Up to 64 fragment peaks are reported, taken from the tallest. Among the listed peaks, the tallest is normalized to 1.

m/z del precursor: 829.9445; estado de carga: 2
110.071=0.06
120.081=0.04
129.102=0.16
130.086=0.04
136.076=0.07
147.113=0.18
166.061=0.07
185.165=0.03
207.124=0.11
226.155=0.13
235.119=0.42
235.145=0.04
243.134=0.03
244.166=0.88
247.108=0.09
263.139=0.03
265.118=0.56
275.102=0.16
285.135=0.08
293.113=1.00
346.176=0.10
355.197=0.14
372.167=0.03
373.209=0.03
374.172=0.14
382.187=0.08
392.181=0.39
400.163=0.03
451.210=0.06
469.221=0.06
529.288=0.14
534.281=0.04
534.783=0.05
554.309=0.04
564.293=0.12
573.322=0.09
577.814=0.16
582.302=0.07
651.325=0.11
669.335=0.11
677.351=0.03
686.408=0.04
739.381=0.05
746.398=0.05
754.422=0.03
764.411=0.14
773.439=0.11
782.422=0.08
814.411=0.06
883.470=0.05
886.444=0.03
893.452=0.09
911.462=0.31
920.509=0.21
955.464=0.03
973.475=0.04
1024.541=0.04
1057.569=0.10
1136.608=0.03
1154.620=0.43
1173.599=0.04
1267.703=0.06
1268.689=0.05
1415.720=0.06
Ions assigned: 147.11 y1 +K, 244.17 y2 +P, 373.21 y3 +E, 573.32 y5 +SI, 686.41 y6 +I, 773.44 y7 +S, 920.51 y8 +F, 1057.57 y9 +H, 529.29 y9(2+), 1154.62 y10 +P, 577.81 y10(2+), 1267.70 y11 +L, 293.11 b2 +EY, 392.18 b3 +V, 739.38 b6 +LPH, 886.44 b7 +F, 973.48 b8 +S, 1173.60 b10 +IS, 1415.72 b12 +IE, 129.10 y1-H2O, 130.09 y1-NH3, 226.16 y2-H2O, 355.20 y3-H2O, 1136.61 y10-H2O, 275.10 b2-H2O, 374.17 b3-H2O, 955.46 b8-H2O, 534.78 b9-H2O(2+), 265.12 a2, 207.12 int. PH-CO, 235.12 int. PH, 235.15 int. YV-CO, 243.13 int. IE, 263.14 int. YV, 285.14 int. HF, 372.17 int. HFS, 382.19 int. PHF, 469.22 int. PHFS, 582.30 int. PHFSI, 669.34 int. PHFSIS, 110.07 H immonium, 120.08 F immonium, 136.08 Y immonium
Plausible peptides:
1) EYVLPHFSISIEPK, 0.99
PTMs: none
Elemental formula: C79H119N17O22
Error: +1.7 ppm
Intensity explained: 81%
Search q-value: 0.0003
Measured neutral mass: 1657.874 Da
Stretches of unproven order: E1-Y2

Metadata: The digesting enzyme was trypsin. Mass spectrometer: Q Exactive.